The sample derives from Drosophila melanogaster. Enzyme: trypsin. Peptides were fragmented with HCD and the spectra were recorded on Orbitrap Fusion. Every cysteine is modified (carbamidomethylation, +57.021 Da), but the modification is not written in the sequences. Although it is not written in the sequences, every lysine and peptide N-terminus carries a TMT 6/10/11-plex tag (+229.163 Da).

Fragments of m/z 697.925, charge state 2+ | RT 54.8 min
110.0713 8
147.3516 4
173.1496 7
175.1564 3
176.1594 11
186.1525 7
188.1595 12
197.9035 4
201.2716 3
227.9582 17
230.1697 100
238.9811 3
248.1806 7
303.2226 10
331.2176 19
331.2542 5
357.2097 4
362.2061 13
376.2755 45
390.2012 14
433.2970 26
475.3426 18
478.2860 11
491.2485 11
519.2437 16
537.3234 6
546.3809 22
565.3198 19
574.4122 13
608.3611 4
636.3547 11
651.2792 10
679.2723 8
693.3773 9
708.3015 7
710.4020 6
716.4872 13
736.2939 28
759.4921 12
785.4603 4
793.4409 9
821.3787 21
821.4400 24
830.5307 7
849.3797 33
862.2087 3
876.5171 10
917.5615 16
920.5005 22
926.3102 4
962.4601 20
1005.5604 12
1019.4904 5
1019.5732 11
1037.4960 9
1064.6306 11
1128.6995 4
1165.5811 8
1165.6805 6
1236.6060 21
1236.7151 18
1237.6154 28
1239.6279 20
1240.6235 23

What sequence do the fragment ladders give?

The 2+ precursor at m/z 697.925 corresponds to a neutral mass of 1393.835 Da.

y series | from C-terminus | start H2O + H+ (19.018):
y1 376.2755: +357.2577 = K(+229.16)
y2 475.3426: +99.0671 = V
y3 574.4122: +99.0696 = V
y5 759.4921: +185.0799 = maybe A + N, or G + Q; order not shown
y6 830.5307: +71.0386 = A
y7 917.5615: +87.0308 = S
y8 1064.6306: +147.0691 = F
Mass difference, last y ion to MH+: 330.21 = T with the terminal +229.16

Here is the b series, read from the N-terminus and starting from a proton (1.007):
b1 331.2176: +330.2103 = T with the terminal +229.16
b2 478.2860: +147.0684 = F
b3 565.3198: +87.0338 = S
b4 636.3547: +71.0349 = A
b5 693.3773: +57.0226 = G
b6 821.4400: +128.0627 = Q
b7 920.5005: +99.0605 = V
b8 1019.5732: +99.0727 = V
Between the last b ion and the whole peptide (MH+ - H2O): 357.26 = K(+229.16)

Result: TFSAGQVVK, 1393.833 Da (calculated).

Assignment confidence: 0.99
Matched peaks: [(230.1697, "tag ion"), (303.2226, "a1"), (331.2176, "b1"), (376.2755, "y1"), (475.3426, "y2"), (478.2860, "b2"), (537.3234, "a3"), (565.3198, "b3"), (574.4122, "y3"), (608.3611, "a4"), (636.3547, "b4"), (693.3773, "b5"), (759.4921, "y5"), (793.4409, "a6"), (821.4400, "b6"), (830.5307, "y6"), (917.5615, "y7"), (920.5005, "b7"), (1019.5732, "b8"), (1064.6306, "y8")]